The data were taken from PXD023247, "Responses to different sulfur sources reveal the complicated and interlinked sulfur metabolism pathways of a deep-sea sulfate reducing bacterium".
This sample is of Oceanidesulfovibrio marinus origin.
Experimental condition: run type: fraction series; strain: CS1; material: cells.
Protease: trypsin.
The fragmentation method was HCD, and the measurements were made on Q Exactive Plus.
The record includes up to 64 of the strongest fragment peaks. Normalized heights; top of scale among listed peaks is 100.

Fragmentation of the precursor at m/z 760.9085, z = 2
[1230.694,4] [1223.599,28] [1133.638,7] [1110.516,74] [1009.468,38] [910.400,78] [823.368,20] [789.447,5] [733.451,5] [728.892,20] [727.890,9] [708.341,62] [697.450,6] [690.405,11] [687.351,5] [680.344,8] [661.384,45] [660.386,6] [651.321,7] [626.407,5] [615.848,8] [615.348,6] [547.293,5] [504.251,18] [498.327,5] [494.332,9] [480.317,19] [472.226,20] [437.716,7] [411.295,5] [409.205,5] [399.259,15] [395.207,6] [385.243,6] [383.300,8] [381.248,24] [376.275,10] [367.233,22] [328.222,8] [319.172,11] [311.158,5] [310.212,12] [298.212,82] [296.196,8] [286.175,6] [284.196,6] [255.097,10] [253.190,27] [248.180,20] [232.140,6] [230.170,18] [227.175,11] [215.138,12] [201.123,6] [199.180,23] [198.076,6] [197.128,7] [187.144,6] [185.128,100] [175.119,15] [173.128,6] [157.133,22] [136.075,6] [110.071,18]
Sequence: IAIITVSDGFGQSGR [99%]
Calculated monoisotopic mass: 1519.7995 Da
Explained intensity: 63%
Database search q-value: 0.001
Order taken from the database: I1-A2, G11-Q12
Identified fragments:
* 157.133 = a2
* 173.128 = int. TV-CO
* 175.119 = y1
* 185.128 = b2
* 187.144 = int. IT-CO
* 197.128 = int. IT-H2O
* 199.180 = int. II-CO
* 201.123 = int. TV
* 215.138 = int. IT
* 227.175 = int. II
* 232.140 = y2
* 298.212 = b3
* 310.212 = int. IIT-H2O
* 319.172 = y3
* 328.222 = int. IIT
* 383.300 = a4
* 399.259 = int. AIIT
* 411.295 = b4
* 494.332 = b5-H2O
* 504.251 = y5
* 651.321 = y6
* 708.341 = y7
* 823.368 = y8
* 910.400 = y9
* 1009.468 = y10
* 1110.516 = y11
* 1223.599 = y12